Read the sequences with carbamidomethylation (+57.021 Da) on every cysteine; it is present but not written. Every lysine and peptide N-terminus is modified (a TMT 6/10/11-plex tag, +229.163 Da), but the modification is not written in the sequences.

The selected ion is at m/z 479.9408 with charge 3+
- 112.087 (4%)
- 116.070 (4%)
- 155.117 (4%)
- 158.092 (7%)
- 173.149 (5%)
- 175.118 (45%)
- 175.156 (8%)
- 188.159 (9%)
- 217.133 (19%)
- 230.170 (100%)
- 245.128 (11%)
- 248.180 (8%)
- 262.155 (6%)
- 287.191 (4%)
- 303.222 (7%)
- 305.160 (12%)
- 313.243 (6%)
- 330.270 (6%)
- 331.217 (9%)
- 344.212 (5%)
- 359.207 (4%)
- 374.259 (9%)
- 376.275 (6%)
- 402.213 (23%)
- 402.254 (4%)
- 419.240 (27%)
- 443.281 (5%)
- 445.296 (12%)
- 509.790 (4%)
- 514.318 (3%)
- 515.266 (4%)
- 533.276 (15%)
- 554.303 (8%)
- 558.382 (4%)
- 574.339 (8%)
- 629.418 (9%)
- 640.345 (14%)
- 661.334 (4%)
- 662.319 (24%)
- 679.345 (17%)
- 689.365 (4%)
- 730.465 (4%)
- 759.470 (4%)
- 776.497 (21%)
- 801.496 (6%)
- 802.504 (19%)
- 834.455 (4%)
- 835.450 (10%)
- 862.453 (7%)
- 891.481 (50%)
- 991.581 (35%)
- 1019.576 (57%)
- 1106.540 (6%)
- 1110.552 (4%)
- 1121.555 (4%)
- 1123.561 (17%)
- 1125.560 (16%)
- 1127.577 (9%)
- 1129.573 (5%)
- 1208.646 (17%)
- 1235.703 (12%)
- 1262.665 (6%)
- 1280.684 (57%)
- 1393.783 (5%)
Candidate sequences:
- TDSEKPFR: 99%
Modifications: only the fixed ones | Formula: C58[13C]8H106N14[15N]2O19 | Error: -1.6 ppm | Share of listed intensity explained: 48% | Bonds covered: 5 of 7 | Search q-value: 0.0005 | Protein match: Thyroid hormone receptor-associated protein 3 (Thrap3, Q569Z6) | Protein positions: 394-401 | Protein's organism: Mus musculus
Peak identities: 230.170 is whole tag | 1019.576 is b5 | 175.118 is y1 | 991.581 is a5 | 419.240 is y3 | 662.319 is b4 | 402.213 is y3-NH3 | 776.497 is y4 | 533.276 is b3 | 305.160 is y2-NH3 | 331.217 is b1 | 554.303 is y7²⁺ | 574.339 is SEK internal | 303.222 is a1 | 158.092 is y1-NH3 | 689.365 is DSEK internal | 112.087 is imm(R-NH3) | 515.266 is b3-H2O | 759.470 is y4-NH3

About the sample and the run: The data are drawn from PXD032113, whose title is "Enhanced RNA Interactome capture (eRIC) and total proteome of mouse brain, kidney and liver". Source organism: Mus musculus. Conditions of this sample: strain: C57BL/6J; genotype: wild type. The proteins underwent trypsin digestion. Data were collected on Orbitrap Fusion Lumos.